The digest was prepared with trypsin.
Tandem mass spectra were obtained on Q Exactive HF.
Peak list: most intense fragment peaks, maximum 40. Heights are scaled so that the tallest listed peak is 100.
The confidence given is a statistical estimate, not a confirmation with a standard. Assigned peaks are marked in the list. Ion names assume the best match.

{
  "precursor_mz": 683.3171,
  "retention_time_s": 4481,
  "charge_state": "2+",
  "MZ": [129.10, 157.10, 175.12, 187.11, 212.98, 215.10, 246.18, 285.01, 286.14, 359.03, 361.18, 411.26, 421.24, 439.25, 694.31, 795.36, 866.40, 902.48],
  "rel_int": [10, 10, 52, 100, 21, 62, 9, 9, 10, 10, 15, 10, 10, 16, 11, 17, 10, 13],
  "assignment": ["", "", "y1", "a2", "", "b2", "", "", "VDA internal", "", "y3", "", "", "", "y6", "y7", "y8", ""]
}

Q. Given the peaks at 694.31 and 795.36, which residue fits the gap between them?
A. The observed gap, 101.05, agrees with the residue mass of threonine (T), 101.05.

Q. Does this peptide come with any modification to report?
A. No, there is none to report.

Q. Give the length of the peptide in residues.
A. Residue count: 13.

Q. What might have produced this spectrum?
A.
1. DVVDAATAFDADR (prob. 0.99)

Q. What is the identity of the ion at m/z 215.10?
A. m/z 215.10 is due to b2, that is, the first 2 residues (DV), charge 1+.

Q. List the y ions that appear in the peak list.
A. y1, y3, y6, y7 and y8.